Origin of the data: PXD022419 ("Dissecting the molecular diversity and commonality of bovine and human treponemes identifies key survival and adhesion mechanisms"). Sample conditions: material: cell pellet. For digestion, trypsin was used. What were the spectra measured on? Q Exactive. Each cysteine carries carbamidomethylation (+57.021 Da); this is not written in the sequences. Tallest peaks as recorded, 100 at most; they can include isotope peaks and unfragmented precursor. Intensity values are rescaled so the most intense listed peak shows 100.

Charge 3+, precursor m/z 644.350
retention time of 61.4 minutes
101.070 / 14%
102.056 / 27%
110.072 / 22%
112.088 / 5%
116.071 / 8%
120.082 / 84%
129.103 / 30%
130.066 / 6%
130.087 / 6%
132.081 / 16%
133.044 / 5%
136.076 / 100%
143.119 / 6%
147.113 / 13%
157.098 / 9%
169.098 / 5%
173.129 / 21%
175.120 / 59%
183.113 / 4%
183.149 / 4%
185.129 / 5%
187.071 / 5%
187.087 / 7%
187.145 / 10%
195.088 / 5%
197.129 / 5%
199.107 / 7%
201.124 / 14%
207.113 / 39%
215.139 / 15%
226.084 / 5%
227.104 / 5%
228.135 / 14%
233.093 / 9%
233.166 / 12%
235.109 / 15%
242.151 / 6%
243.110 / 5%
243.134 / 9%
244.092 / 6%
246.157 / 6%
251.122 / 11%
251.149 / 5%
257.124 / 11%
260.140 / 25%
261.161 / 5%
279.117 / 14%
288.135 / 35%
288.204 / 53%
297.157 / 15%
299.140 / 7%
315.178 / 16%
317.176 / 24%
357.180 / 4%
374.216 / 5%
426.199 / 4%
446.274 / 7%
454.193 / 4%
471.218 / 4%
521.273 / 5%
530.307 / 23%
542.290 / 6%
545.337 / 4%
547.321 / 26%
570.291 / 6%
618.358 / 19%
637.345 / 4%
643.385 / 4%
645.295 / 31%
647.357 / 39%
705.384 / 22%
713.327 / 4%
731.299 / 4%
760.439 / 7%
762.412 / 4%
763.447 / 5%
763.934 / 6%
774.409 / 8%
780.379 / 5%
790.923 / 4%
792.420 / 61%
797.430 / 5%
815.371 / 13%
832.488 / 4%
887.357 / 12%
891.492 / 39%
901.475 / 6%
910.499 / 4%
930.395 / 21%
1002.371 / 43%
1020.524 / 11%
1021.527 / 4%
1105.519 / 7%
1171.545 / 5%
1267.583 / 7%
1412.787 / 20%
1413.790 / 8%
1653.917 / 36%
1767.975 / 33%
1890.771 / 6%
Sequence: VGANEVLNIEVSSATSLAR via the M+1 peak (probable, 90%)
Modified residues: none
Chemical formula: C81H140N24O30
Theoretical neutral mass: 1929.0167 Da
Bonds covered: 13 of 18
Precursor neutral mass: 1930.028 Da (M+1 peak)
Order not fixed by the main ion series: V1-G2, N4-E5, L7-I9, S16-L17
Fragment matches:
792.420 y(8)
175.120 y(1)
891.492 y(9)
129.103 a(2)
102.056 immonium E
547.321 y(5)
705.384 y(7)
618.358 y(6)
228.135 b(3)
1020.524 y(10)
157.098 b(2)
774.409 y(8)-18
446.274 y(4)
570.291 b(6)
246.157 y(2)
112.088 immonium R-17
243.110 int GAN
910.499 b(9)
471.218 b(5)
454.193 b(5)-17
1021.527 y(10) 13C
357.180 int NIE
Another precursor seems to contribute: YNQLIRIEEELGVQAR, 3+, precursor 644.35. Ions: y(3) 374.216, y(5) 530.307, y(6) 643.385, y(8) 901.475, y(12) 1412.787, y(15) 1767.975